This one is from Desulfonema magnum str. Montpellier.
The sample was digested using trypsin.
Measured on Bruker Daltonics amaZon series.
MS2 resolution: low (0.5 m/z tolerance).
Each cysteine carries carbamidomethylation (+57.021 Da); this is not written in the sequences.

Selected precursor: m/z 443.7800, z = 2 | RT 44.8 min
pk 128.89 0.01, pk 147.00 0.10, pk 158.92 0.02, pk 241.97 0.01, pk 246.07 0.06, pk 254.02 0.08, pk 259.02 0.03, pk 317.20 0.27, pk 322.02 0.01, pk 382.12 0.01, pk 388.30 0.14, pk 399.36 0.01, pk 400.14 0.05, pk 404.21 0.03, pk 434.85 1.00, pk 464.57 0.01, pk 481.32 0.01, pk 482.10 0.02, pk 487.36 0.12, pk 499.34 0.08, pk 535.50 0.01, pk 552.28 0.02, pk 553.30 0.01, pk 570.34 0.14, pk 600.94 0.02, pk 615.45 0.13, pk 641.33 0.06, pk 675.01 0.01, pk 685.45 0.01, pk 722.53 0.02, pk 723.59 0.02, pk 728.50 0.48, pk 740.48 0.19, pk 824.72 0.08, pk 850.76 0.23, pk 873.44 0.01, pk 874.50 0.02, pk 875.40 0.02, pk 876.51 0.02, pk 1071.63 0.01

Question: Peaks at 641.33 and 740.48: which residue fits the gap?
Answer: With a residue mass of 99.07, valine (V) matches the gap of 99.15.

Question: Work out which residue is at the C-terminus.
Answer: Lysine [K].

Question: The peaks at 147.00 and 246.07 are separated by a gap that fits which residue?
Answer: That is a gap of 99.07, so it matches valine (V) (residue mass 99.07).

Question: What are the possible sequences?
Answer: GTLQVAAVK
Probability: 0.99

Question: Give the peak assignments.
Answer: 147.00 = y1 +K, 246.07 = y2 +V, 317.20 = y3 +A, 388.30 = y4 +A, 487.36 = y5 +V, 615.45 = y6 +Q, 728.50 = y7 +L, 158.92 = b2 +GT, 400.14 = b4 +LQ, 499.34 = b5 +V, 570.34 = b6 +A, 641.33 = b7 +A, 740.48 = b8 +V, 254.02 = b3-H2O, 481.32 = b5-H2O, 552.28 = b6-H2O, 722.53 = b8-H2O, 434.85 = p-H2O^2

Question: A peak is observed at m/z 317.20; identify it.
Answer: That peak, m/z 317.20, is y3: the last 3 residues (AVK), charge 1+.